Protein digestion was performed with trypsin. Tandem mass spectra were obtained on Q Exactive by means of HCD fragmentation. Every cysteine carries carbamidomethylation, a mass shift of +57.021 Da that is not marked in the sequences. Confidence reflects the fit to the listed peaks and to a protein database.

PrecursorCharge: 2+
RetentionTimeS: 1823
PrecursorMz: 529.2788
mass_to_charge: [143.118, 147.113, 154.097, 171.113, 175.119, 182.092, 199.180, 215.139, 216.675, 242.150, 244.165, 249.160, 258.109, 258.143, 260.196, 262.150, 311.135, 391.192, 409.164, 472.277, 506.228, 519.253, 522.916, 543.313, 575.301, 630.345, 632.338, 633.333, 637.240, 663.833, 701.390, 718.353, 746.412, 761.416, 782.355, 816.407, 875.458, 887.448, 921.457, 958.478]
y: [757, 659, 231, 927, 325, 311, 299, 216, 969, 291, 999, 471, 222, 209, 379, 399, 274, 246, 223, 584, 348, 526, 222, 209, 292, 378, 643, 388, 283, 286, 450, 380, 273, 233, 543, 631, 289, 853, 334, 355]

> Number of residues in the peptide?
Residues: 11.

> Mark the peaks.
171.113 -> b(2)+, 887.448 -> y(9)+, 143.118 -> a(2)+, 147.113 -> y(1)+, 816.407 -> y(8)+, 472.277 -> y(4)+, 701.390 -> y(7)+, 260.196 -> y(2)+, 630.345 -> y(6)+, 958.478 -> y(10)+, 242.150 -> b(3)+, 258.109 -> internal AAN[+0.9840], 543.313 -> y(5)+

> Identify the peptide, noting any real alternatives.
VAAN[+0.9840]ASAPDLK
Confidence: 99%

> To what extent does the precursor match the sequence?
From the calculated m/z, 529.2798, an error of -2.0 ppm follows.

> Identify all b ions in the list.
b2 and b3.

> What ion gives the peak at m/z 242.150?
The m/z 242.150 peak is b(3)+, meaning the first 3 residues (VAA), charge 1+.

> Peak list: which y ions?
y1, y2, y4, y5, y6, y7, y8, y9 and y10.